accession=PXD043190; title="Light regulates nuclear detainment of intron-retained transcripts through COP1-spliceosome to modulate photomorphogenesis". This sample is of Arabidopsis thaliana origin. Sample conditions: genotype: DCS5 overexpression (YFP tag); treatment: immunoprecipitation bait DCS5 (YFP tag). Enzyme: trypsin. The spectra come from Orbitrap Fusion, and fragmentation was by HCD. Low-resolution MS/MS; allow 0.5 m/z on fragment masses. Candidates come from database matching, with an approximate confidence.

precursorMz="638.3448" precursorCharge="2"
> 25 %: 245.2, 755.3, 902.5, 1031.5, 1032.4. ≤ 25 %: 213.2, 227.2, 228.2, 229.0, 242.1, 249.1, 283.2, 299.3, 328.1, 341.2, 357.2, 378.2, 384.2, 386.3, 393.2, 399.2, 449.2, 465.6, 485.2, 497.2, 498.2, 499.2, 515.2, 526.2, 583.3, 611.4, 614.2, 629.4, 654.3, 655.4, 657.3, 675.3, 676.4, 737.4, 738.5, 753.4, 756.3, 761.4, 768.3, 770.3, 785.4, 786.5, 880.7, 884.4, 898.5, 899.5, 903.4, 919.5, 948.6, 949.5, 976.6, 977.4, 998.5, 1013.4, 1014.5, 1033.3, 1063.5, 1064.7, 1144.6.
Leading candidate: KVEPEATFEIL
Probability: 0.99
Mods: none | Molecular formula: C59H94N12O19 | Theoretical neutral mass: 1274.6758 Da | Mass error: -0.6 ppm | Bonds covered: 8 of 10 | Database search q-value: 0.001 | Measured neutral mass: 1274.675 Da | Order not fixed by the main ion series: K1-V2, P4-E5
What each peak is: y2-18 at 227.2, b2 at 228.2, y2 at 245.2, b3 at 357.2, b5 at 583.3, precursor-18^2 at 629.4, b6 at 654.3, b7-18 at 737.4, b7 at 755.3, b7+i at 756.3, b8-18 at 884.4, b8 at 902.5, b8+i at 903.4, y8 at 919.5, b9-18 at 1013.4, b9 at 1031.5, b9+i at 1032.4, b10 at 1144.6